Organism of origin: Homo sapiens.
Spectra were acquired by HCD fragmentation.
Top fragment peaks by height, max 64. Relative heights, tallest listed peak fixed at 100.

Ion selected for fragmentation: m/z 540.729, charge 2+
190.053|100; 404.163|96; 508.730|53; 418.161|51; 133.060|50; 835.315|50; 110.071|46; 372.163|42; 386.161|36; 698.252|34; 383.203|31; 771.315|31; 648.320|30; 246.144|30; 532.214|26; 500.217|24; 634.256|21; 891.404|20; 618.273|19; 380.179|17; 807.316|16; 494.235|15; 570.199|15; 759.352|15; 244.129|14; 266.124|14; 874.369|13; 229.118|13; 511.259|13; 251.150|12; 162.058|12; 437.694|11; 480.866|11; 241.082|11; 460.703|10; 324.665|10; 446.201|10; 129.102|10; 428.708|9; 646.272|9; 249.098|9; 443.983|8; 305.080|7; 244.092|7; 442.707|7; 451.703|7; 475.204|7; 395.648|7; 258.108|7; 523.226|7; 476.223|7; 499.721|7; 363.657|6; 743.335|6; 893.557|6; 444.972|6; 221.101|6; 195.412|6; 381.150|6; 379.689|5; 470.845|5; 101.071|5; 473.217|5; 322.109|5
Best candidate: [Acetyl]-M[Oxidation]DQHQHLN [99%]
Elemental formula: C43H65N15O16S
Calculated monoisotopic mass: 1079.4454 Da
Share of listed intensity explained: 65%
Bond coverage: 7 of 7
Order not shown by the fragments: none
Labelled peaks:
m/z 101.071: immonium Q
m/z 110.071: immonium H
m/z 133.060: y1
m/z 162.058: a1
m/z 190.053: b1
m/z 229.118: y2-NH3
m/z 241.082: b2-CH4SO
m/z 244.092: int DQ
m/z 246.144: y2
m/z 251.150: int HL
m/z 266.124: int QH
m/z 305.080: b2
m/z 324.665: y5++
m/z 380.179: y6-NH3++
m/z 381.150: int DQH
m/z 383.203: y3
m/z 418.161: b6++
m/z 437.694: y7-NH3++
m/z 494.235: y4-NH3
m/z 508.730: p-CH4SO++
m/z 511.259: y4
m/z 532.214: p-NH3++
m/z 570.199: b4
m/z 634.256: b5-CH4SO
m/z 648.320: y5
m/z 698.252: b5
m/z 759.352: y6-NH3
m/z 771.315: b6-CH4SO
m/z 807.316: a6
m/z 835.315: b6
m/z 874.369: y7-NH3
m/z 891.404: y7